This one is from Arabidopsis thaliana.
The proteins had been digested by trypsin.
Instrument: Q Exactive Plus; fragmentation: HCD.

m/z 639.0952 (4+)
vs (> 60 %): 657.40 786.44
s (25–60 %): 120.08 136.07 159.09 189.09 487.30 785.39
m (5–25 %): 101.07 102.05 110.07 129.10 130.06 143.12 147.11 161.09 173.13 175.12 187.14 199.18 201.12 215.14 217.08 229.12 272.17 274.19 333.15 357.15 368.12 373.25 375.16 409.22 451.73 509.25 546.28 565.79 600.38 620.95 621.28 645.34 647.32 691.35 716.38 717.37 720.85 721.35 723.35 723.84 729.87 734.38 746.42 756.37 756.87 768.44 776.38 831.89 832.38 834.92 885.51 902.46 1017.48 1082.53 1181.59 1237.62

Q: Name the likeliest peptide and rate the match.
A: TSWLDGK[GG]HVVFGQVVEGLNVVR
Chance of being right: 99%

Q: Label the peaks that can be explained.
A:
101.07	immonium Q
102.05	immonium E
110.07	immonium H
120.08	immonium F
159.09	immonium W
161.09	a2
175.12	y1
189.09	b2
201.12	internal-LD-CO
229.12	internal-LD
274.19	y2
333.15	internal-FGQ
357.15	b3-H2O
373.25	y3
375.16	b3
487.30	y4
600.38	y5
657.40	y6
721.35	b12++
776.38	b13-H2O++
785.39	b13++
786.44	y7
834.92	b14++
885.51	y8
1082.53	b19-NH3++
1237.62	b10